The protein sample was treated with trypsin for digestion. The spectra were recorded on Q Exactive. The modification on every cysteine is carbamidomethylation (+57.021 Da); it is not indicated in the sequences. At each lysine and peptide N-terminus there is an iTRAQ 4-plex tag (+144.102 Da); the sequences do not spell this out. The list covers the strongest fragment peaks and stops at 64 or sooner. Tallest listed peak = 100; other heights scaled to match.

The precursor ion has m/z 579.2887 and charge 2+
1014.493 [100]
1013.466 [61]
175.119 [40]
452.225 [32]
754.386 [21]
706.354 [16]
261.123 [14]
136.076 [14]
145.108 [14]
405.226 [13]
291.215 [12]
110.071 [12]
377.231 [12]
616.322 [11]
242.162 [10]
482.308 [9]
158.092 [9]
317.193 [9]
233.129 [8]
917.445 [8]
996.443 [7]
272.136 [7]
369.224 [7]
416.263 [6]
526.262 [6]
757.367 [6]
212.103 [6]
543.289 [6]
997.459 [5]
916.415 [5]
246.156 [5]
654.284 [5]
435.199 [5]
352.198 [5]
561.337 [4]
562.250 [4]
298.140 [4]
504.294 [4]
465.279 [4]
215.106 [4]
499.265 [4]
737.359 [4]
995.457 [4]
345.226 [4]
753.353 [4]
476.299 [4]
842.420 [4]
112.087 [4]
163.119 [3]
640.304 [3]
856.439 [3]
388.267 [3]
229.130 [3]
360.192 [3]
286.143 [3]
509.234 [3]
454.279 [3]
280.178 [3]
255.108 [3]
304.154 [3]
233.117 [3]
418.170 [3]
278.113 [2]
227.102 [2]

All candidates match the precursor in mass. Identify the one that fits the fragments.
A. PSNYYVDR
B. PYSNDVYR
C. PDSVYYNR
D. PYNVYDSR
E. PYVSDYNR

It's E: PYVSDYNR. b and y ions that find a matching peak: 3 for A, 5 for B, 6 for C, 5 for D and 9 for E.

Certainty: fairly confident, 95%
Ions assigned: [(175.12, "y1"), (452.23, "y3"), (654.28, "y5"), (753.35, "y6"), (916.42, "y7"), (242.16, "b1"), (405.23, "b2"), (504.29, "b3"), (706.35, "b5"), (158.09, "y1-NH3"), (272.14, "y2-NH3"), (435.20, "y3-NH3"), (377.23, "a2"), (476.30, "a3"), (112.09, "imm R-NH3"), (136.08, "imm Y"), (145.11, "tag ion")]